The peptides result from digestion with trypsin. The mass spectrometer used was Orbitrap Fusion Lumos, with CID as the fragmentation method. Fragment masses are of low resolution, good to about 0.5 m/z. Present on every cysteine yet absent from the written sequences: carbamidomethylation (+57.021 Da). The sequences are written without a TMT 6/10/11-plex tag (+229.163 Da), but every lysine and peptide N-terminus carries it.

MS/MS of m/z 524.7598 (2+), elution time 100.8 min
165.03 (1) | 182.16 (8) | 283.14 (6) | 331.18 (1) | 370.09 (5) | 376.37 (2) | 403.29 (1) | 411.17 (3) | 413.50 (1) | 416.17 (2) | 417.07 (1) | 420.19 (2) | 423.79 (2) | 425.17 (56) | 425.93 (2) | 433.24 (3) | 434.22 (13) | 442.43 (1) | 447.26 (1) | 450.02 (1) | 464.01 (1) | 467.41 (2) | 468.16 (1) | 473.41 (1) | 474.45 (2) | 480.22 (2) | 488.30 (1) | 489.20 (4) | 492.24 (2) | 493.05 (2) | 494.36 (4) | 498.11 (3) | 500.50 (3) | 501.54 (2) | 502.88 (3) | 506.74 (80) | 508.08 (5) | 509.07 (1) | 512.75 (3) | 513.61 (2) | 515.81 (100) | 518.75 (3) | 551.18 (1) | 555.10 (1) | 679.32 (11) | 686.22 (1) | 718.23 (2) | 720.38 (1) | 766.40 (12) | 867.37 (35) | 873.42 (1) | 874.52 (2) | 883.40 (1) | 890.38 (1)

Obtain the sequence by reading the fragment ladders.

In neutral form, the 2+ precursor at m/z 524.7598 has a mass of 1047.505 Da.

Stepping through the y ions from the C-terminus, beginning from water plus a proton (19.018):
y1 182.16: +163.14 = Y
y2 283.14: +100.98 = T
y3 370.09: +86.95 = S
y4 498.11: +128.02 = Q
Remainder from the last y ion to MH+: 550.40 = a gap, not read here

b ions in order from the N-terminus, measured from a proton (1.007):
b2 494.36: +493.35 = a gap, perhaps T + Y, after taking off the terminal +229.16
b4 679.32: +184.96 = a gap, perhaps A + N, or G + Q
b5 766.40: +87.08 = S
b6 867.37: +100.97 = T
Last b ion to MH+ minus water: 163.13 = Y

Across the two ladders, b 494.36 to the complement of y 498.11: 57.05 = G

So far the sequence reads [493.35]GQSTY, with masses in place of the unread parts.

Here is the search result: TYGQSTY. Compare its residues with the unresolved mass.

The gap of 493.35 is (+229.16)-TY, calculated 493.274.
The whole peptide comes to 1047.508 Da, against 1047.505 measured.

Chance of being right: 99%
Peak assignments: [(182.16, "y1"), (283.14, "y2"), (370.09, "y3"), (494.36, "b2"), (498.11, "y4"), (515.81, "parent-H2O++"), (679.32, "b4"), (766.40, "b5"), (867.37, "b6")]